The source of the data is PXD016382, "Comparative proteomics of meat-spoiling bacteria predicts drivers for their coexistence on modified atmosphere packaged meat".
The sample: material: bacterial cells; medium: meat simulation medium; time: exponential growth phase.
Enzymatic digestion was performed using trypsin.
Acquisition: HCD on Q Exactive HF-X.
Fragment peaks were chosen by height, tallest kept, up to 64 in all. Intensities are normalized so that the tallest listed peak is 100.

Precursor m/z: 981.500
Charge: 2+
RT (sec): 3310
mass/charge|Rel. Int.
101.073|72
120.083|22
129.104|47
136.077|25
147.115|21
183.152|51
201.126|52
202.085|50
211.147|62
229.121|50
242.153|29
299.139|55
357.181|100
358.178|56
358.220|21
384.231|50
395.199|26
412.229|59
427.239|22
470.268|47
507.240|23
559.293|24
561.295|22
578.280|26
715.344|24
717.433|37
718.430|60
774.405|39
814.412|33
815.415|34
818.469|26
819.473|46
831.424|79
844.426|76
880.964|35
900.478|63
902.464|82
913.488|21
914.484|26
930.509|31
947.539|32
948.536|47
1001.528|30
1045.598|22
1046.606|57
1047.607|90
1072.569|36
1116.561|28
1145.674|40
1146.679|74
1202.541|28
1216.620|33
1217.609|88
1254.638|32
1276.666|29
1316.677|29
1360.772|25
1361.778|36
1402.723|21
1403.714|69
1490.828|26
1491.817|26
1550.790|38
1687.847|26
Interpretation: SNPLFSVTN(deam)TPIEAEDVK (99%)
Calculated mass: 1960.9630 Da
Backbone bonds with an ion: 11 of 17
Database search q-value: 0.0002
Neutral mass: 1960.985 Da
What each peak is: 120.083 = imm. F, 129.104 = y1-H2O, 147.115 = y1, 202.085 = b2, 299.139 = b3, 358.220 = internal-PLF, 384.231 = a4, 395.199 = b4-NH3, 412.229 = b4, 559.293 = b5, 561.295 = y5, 880.964 = y16++, 900.478 = y8, 1001.528 = y9, 1116.561 = y10, 1217.609 = y11, 1316.677 = y12, 1403.714 = y13, 1550.790 = y14